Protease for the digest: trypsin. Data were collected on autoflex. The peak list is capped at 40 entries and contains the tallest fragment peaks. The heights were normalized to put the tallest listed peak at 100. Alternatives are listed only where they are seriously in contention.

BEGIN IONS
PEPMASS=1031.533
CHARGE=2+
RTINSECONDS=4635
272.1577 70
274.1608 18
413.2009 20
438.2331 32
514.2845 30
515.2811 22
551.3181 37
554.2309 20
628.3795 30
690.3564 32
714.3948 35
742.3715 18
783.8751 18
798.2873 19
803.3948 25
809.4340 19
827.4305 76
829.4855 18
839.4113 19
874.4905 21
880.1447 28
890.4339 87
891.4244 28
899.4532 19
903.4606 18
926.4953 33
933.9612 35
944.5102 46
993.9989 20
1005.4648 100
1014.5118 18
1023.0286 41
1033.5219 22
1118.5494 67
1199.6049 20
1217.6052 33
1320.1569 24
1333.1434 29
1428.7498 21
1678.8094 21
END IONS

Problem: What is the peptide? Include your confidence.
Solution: SLAILESMVLN[Deamidated]SHDLYQK
Confidence: secure, 98%
Lower-ranked matches: none close

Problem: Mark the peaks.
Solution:
y8 1005.4648
y7 890.4339
b8-H2O 827.4305
b3 272.1577
y9 1118.5494
b9 944.5102
precursor-NH3++ 1023.0286
y4 551.3181
b7 714.3948
b9-H2O 926.4953
y10 1217.6052
y3 438.2331
b13-NH3++ 690.3564
y6 803.3948
y10-H2O 1199.6049
y14++ 839.4113

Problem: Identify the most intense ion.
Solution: The m/z 1005.4648 peak is y8, meaning the last 8 residues (NSHDLYQK), charge 1+.